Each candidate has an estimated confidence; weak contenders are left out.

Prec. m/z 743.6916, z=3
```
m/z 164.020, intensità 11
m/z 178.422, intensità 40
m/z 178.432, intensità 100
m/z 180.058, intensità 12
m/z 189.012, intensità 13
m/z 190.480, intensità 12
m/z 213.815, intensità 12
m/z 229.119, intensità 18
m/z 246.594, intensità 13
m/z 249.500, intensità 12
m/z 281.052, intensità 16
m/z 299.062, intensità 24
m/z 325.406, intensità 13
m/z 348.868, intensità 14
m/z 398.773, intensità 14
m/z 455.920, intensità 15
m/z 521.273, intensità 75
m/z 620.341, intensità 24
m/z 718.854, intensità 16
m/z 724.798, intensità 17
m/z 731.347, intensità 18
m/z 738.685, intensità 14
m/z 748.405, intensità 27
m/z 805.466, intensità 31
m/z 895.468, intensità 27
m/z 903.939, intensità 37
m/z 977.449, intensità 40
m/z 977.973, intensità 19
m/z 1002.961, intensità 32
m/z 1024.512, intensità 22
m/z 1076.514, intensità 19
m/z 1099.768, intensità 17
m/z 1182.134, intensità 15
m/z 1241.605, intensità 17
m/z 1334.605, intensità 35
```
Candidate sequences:
1. (carb)-SSNNPHSPIVEEFQVPYNK, probability 30%
Interpreted peaks: y4 521.273; y5 620.341; y6 748.405; y7 895.468; y8 1024.512; b9 977.449; b10 1076.514; b12 1334.605

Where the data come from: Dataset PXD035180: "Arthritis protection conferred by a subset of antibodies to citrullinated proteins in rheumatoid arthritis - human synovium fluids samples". The origin of the sample is Homo sapiens. Recorded for this sample: material: synovial fluid, immunoprecipitated; clinical group: rheumatoid arthritis. The digestion used trypsin. Setup: Orbitrap Fusion Lumos, HCD.